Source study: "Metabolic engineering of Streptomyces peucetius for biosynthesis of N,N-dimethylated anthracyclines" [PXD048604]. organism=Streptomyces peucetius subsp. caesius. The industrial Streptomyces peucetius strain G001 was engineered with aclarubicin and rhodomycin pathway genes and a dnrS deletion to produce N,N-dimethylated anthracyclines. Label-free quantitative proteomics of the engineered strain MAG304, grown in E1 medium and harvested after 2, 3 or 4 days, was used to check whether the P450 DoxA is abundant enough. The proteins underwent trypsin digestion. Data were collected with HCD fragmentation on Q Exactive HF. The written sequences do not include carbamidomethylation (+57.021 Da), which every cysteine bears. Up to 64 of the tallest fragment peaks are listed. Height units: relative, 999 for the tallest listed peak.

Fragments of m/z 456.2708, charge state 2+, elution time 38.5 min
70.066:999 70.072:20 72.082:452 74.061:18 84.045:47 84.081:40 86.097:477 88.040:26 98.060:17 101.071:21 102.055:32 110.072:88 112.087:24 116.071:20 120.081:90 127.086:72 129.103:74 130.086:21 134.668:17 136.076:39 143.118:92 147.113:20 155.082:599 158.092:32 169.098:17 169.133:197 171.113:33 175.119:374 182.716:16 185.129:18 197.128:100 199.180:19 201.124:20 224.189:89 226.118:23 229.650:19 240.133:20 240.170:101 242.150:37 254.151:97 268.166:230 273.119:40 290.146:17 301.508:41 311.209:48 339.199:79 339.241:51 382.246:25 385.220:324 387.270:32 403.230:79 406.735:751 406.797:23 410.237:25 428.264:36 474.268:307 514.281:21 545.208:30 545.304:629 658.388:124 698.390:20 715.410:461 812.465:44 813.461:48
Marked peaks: 175.119: y1 +R | 290.146: y2 +D | 403.230: y3 +L | 474.268: y4 +A | 545.304: y5 +A | 658.388: y6 +I | 715.410: y7 +G | 812.465: y8 +P | 406.735: y8^2 | 197.128: b2 +VP | 254.151: b3 +G | 158.092: y1-NH3 | 273.119: y2-NH3 | 385.220: y3-H2O | 698.390: y7-NH3 | 169.133: a2 | 127.086: internal PG-CO | 143.118: internal GI-CO | 155.082: internal PG | 171.113: internal GI | 185.129: internal IA | 242.150: internal GIA | 268.166: internal PGI | 410.237: internal PGIAA | 70.066: immonium P | 72.082: immonium V | 86.097: immonium L/I | 88.040: immonium D | 112.087: immonium R-NH3
Possible sequences:
* VPGIAALDR - almost certain, 99%
Modified residues: none; Elemental formula: C40H70N12O12; Theoretical neutral mass: 910.5236 Da; Intensity explained: 83%